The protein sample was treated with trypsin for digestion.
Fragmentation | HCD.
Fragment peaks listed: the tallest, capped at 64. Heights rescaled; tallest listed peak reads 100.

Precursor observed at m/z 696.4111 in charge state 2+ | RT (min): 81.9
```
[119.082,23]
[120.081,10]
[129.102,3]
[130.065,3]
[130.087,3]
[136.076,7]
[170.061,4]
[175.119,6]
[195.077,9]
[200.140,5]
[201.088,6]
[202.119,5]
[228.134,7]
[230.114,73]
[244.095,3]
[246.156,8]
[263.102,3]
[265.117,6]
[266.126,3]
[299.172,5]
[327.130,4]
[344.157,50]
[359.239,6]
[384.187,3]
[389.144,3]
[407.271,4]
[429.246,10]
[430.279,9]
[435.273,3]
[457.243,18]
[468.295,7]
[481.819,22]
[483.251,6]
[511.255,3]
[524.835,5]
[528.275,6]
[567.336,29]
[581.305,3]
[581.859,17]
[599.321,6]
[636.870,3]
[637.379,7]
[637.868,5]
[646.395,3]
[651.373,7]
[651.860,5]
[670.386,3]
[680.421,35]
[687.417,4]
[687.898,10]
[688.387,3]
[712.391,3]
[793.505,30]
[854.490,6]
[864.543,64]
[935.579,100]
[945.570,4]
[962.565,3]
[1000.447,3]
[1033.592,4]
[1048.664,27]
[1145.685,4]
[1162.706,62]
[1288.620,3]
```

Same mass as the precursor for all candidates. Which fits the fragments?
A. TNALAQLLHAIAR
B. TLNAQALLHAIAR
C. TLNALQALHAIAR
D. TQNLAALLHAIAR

Answer: D

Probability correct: 99%
Ion assignments: y9 (935.58), b2 (230.11), y8 (864.54), y11 (1162.71), b3 (344.16), y6 (680.42), y7 (793.51), y5 (567.34), y10 (1048.66), b4 (457.24), y11^2 (581.86), a4 (429.25), precursor-NH3^2 (687.90), y4 (430.28), y2 (246.16), int(NL) (228.13), y12-NH3^2 (637.38), y9^2 (468.30), y1 (175.12), b6 (599.32), b5 (528.28), y3 (359.24), y10^2 (524.84), int(NLA) (299.17), int(NL-CO) (200.14), a2 (202.12), b3-NH3 (327.13), y11-NH3 (1145.69), b6-H2O (581.31), int(ALLH) (435.27), b5-NH3 (511.26)